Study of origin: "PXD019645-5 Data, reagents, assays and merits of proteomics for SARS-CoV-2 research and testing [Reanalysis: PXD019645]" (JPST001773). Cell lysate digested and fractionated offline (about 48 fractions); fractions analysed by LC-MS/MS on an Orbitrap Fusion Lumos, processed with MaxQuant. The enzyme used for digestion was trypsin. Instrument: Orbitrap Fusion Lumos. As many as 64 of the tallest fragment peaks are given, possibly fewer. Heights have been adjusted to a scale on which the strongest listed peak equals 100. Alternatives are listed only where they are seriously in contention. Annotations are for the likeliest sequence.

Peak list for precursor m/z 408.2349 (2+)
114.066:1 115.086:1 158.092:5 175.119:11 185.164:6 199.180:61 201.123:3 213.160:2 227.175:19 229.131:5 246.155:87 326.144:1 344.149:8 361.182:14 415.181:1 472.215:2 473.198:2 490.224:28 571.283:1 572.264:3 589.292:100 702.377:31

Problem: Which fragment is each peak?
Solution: {"589.292": "y5", "246.155": "y2", "199.180": "a2", "702.377": "y6", "490.224": "y4", "227.175": "b2", "361.182": "y3", "175.119": "y1", "185.164": "internal LV-CO", "229.131": "y2-NH3", "158.092": "y1-NH3", "572.264": "y5-NH3", "473.198": "y4-NH3", "472.215": "y4-H2O", "213.160": "internal LV", "571.283": "y5-H2O", "415.181": "internal VEDA"}

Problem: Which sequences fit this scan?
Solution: LLVEDAR
How sure: 0.99

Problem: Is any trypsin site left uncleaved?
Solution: No.

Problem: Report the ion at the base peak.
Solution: The ion at m/z 589.292 is y5, corresponding to the last 5 residues (VEDAR), charge 1+.

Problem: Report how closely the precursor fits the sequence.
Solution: By calculation the m/z is 408.2347, which means an error of +0.5 ppm.

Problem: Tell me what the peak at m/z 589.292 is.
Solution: At m/z 589.292 the ion is y5, which denotes the last 5 residues (VEDAR), charge 1+.